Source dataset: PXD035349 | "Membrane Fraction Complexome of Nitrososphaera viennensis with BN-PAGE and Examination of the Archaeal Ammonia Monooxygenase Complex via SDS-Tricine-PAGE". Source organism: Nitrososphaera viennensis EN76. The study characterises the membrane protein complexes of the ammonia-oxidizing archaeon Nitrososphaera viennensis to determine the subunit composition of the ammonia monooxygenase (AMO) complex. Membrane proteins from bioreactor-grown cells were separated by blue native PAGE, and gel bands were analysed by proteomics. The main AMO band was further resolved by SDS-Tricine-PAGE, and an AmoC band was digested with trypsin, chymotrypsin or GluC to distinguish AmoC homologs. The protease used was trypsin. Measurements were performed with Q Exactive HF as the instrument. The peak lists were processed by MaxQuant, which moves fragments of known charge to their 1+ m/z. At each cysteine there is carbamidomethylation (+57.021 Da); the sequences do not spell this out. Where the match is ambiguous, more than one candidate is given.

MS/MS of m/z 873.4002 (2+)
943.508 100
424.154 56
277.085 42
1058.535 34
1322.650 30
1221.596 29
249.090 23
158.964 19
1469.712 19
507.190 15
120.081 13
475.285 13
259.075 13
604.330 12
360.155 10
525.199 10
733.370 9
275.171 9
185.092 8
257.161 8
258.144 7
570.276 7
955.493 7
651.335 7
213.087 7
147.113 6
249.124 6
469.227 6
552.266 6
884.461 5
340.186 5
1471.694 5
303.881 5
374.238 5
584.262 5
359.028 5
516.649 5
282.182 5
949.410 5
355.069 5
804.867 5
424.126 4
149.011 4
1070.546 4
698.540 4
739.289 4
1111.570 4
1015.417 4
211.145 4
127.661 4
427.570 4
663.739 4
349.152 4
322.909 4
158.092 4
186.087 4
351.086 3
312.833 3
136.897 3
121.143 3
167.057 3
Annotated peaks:
y1+ +K 147.113
y2+ +Q 275.171
y3+ +V 374.238
y4+ +T 475.285
y5+ +E 604.330
y6+ +E 733.370
y8+ +PL 943.508
y9+ +D 1058.535
y10+ +Y 1221.596
y11+ +T 1322.650
y12+ +F 1469.712
b2+ +M[Oxidation]E 277.085
b3+ +F 424.154
b4+ +T 525.199
y2-H2O+ 257.161
y2-NH3+ 258.144
b2-CH4SO+ 213.087
b2-H2O+ 259.075
b3-CH4SO+ 360.155
b4-H2O+ 507.190
b6-CH4SO+ 739.289
a2+ 249.090
PL internal 211.145
FT internal 249.124
PLE internal 340.186
PLEE internal 469.227
PLEET internal 570.276
F immonium 120.081
Peptide: M[Oxidation]EFTYDPLEETVQK
Conf.: almost certain, 99%
Also possible: none found
Chemical formula: C77H116N16O28S
Cleavages seen: 11 of 13
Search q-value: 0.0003
Protein match: ABC uptake transporter, substrate-binding protein (NVIE_028050, A0A060HUG7)
Protein positions: 298-311
Measured neutral mass: 1744.786 Da